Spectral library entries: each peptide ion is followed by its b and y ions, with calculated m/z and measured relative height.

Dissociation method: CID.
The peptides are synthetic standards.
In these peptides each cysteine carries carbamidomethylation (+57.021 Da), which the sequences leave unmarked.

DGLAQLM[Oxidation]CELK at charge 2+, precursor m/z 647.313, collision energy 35
mass=260.197, height=10.6 = y2;
mass=286.140, height=45.3 = b3;
mass=348.656, height=0.4 = y5^2;
mass=357.177, height=31.3 = b4;
mass=389.239, height=5.8 = y3;
mass=405.198, height=3.1 = y6^2;
mass=469.228, height=11.7 = y7^2;
mass=485.235, height=20.7 = b5;
mass=504.746, height=66.7 = y8^2;
mass=549.270, height=40.3 = y4;
mass=561.288, height=20.5 = y9^2;
mass=598.320, height=28.2 = b6;
mass=696.305, height=75.1 = y5;
mass=745.355, height=25.3 = b7;
mass=809.390, height=100.0 = y6;
mass=905.386, height=6.0 = b8;
mass=937.448, height=95.7 = y7;
mass=1008.485, height=69.0 = y8;
mass=1034.428, height=13.7 = b9;
mass=1121.569, height=0.3 = y9;
mass=1147.512, height=29.4 = b10;
mass=1178.591, height=0.1 = y10

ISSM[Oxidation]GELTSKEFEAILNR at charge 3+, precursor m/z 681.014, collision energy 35
mass=201.123, height=2.0 = b2;
mass=258.169, height=0.7 = y4^2;
mass=288.155, height=1.2 = b3;
mass=289.162, height=9.9 = y2;
mass=293.687, height=0.4 = y5^2;
mass=358.208, height=0.9 = y6^2;
mass=402.246, height=34.5 = y3;
mass=431.743, height=4.7 = y7^2;
mass=435.191, height=2.5 = b4;
mass=492.212, height=1.9 = b5;
mass=496.264, height=1.1 = y8^2;
mass=515.330, height=26.6 = y4;
mass=525.760, height=2.4 = b10^2;
mass=560.311, height=8.6 = y9^2;
mass=586.367, height=46.0 = y5;
mass=590.282, height=12.3 = b11^2;
mass=603.828, height=8.4 = y10^2;
mass=621.255, height=8.3 = b6;
mass=654.351, height=30.3 = y11^2;
mass=663.816, height=24.2 = b12^2;
mass=710.893, height=24.3 = y12^2;
mass=715.410, height=33.9 = y6;
mass=728.337, height=17.4 = b13^2;
mass=734.339, height=5.4 = b7;
mass=763.856, height=30.0 = b14^2;
mass=775.415, height=10.5 = y13^2;
mass=803.925, height=25.0 = y14^2;
mass=820.398, height=21.9 = b15^2;
mass=835.387, height=6.3 = b8;
mass=862.478, height=20.4 = y7;
mass=876.940, height=5.5 = b16^2;
mass=877.443, height=29.6 = y15^2;
mass=920.959, height=100.0 = y16^2;
mass=922.419, height=24.4 = b9;
mass=933.961, height=3.6 = b17^2;
mass=964.475, height=67.3 = y17^2;
mass=991.521, height=7.2 = y8;
mass=1050.514, height=2.3 = b10;
mass=1119.616, height=0.4 = y9;
mass=1179.556, height=3.7 = b11;
mass=1206.648, height=0.6 = y10;
mass=1307.695, height=0.4 = y11;
mass=1326.625, height=1.5 = b12;
mass=1420.779, height=0.1 = y12;
mass=1455.667, height=0.3 = b13;
mass=1526.704, height=0.3 = b14;
mass=1639.788, height=0.1 = b15;
mass=1753.879, height=0.1 = y15

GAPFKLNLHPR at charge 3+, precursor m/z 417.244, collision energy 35
mass=129.066, height=5.0 = b2;
mass=175.119, height=1.8 = y1;
mass=205.119, height=0.7 = y3^2;
mass=226.119, height=0.6 = b3;
mass=251.145, height=0.3 = b5^2;
mass=272.172, height=4.9 = y2;
mass=307.687, height=0.5 = b6^2;
mass=318.682, height=0.6 = y5^2;
mass=364.708, height=1.0 = b7^2;
mass=373.187, height=3.2 = b4;
mass=409.231, height=7.4 = y3;
mass=421.250, height=0.1 = b8^2;
mass=439.272, height=5.3 = y7^2;
mass=489.780, height=3.7 = b9^2;
mass=501.282, height=0.8 = b5;
mass=512.806, height=12.8 = y8^2;
mass=522.315, height=0.9 = y4;
mass=538.306, height=1.2 = b10^2;
mass=561.333, height=100.0 = y9^2;
mass=596.851, height=1.2 = y10^2;
mass=614.366, height=0.2 = b6;
mass=636.358, height=0.6 = y5;
mass=728.409, height=0.4 = b7;
mass=749.442, height=0.6 = y6;
mass=841.493, height=0.2 = b8;
mass=877.537, height=0.4 = y7

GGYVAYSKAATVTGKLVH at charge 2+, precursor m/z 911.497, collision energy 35
mass=255.145, height=0.5 = y2;
mass=278.114, height=3.9 = b3;
mass=368.229, height=11.1 = y3;
mass=377.182, height=6.9 = b4;
mass=448.219, height=19.9 = b5;
mass=449.227, height=1.5 = b9^2;
mass=463.277, height=0.3 = y9^2;
mass=496.324, height=4.2 = y4;
mass=535.269, height=6.8 = b11^2;
mass=553.346, height=16.0 = y5;
mass=562.843, height=0.3 = y11^2;
mass=584.803, height=2.3 = b12^2;
mass=606.359, height=4.9 = y12^2;
mass=611.282, height=19.2 = b6;
mass=635.327, height=3.4 = b13^2;
mass=654.393, height=30.8 = y6;
mass=687.891, height=10.7 = y13^2;
mass=698.314, height=19.8 = b7;
mass=723.409, height=13.5 = y14^2;
mass=727.886, height=5.1 = b15^2;
mass=753.462, height=23.5 = y7;
mass=772.943, height=17.2 = y15^2;
mass=784.428, height=40.8 = b16^2;
mass=826.409, height=15.5 = b8;
mass=833.962, height=100.0 = b17^2;
mass=854.475, height=45.5 = y16^2;
mass=854.509, height=45.5 = y8;
mass=882.986, height=10.0 = y17^2;
mass=897.446, height=39.5 = b9;
mass=925.547, height=23.7 = y9;
mass=968.484, height=35.6 = b10;
mass=996.584, height=63.8 = y10;
mass=1069.531, height=15.3 = b11;
mass=1124.679, height=25.3 = y11;
mass=1168.600, height=37.2 = b12;
mass=1211.711, height=47.2 = y12;
mass=1269.647, height=17.9 = b13;
mass=1326.669, height=5.8 = b14;
mass=1374.774, height=22.9 = y13;
mass=1445.811, height=11.2 = y14;
mass=1454.764, height=17.2 = b15;
mass=1544.880, height=0.7 = y15;
mass=1567.848, height=19.6 = b16;
mass=1666.916, height=71.2 = b17

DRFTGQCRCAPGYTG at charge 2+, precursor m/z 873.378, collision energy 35
mass=272.135, height=0.8 = b2;
mass=340.150, height=0.7 = y3;
mass=397.172, height=0.2 = y4;
mass=419.204, height=1.4 = b3;
mass=433.185, height=0.3 = b7^2;
mass=441.200, height=0.6 = y8^2;
mass=494.225, height=6.8 = y5;
mass=511.235, height=2.5 = b8^2;
mass=520.251, height=1.1 = b4;
mass=521.216, height=0.7 = y9^2;
mass=565.262, height=2.0 = y6;
mass=577.273, height=1.7 = b5;
mass=585.245, height=0.5 = y10^2;
mass=591.251, height=2.2 = b9^2;
mass=626.769, height=3.1 = b10^2;
mass=675.296, height=0.8 = b11^2;
mass=703.806, height=0.9 = b12^2;
mass=705.331, height=2.3 = b6;
mass=725.292, height=0.4 = y7;
mass=785.338, height=3.9 = b13^2;
mass=815.864, height=100.0 = y14^2;
mass=835.862, height=5.1 = b14^2;
mass=881.393, height=1.0 = y8;
mass=1021.463, height=0.7 = b8;
mass=1041.424, height=1.6 = y9;
mass=1169.483, height=1.0 = y10;
mass=1181.494, height=0.2 = b9;
mass=1226.504, height=2.0 = y11;
mass=1252.531, height=0.6 = b10;
mass=1327.552, height=1.6 = y12;
mass=1474.620, height=3.2 = y13

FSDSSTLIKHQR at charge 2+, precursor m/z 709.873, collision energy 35
mass=235.108, height=1.9 = b2;
mass=303.178, height=17.4 = y2;
mass=350.135, height=3.2 = b3;
mass=397.753, height=1.8 = y6^2;
mass=437.167, height=5.7 = b4;
mass=440.236, height=96.3 = y3;
mass=448.277, height=4.7 = y7^2;
mass=490.258, height=1.1 = b9^2;
mass=491.793, height=5.6 = y8^2;
mass=524.199, height=2.0 = b5;
mass=535.309, height=76.6 = y9^2;
mass=568.331, height=100.0 = y4;
mass=592.823, height=29.7 = y10^2;
mass=622.817, height=2.0 = b11^2;
mass=625.246, height=2.8 = b6;
mass=636.339, height=28.7 = y11^2;
mass=681.415, height=69.0 = y5;
mass=738.330, height=9.4 = b7;
mass=794.500, height=30.0 = y6;
mass=851.415, height=15.4 = b8;
mass=895.547, height=28.8 = y7;
mass=979.509, height=5.0 = b9;
mass=982.579, height=16.3 = y8;
mass=1069.611, height=6.4 = y9;
mass=1116.568, height=1.4 = b10;
mass=1184.638, height=5.3 = y10;
mass=1244.627, height=9.9 = b11;
mass=1271.670, height=1.4 = y11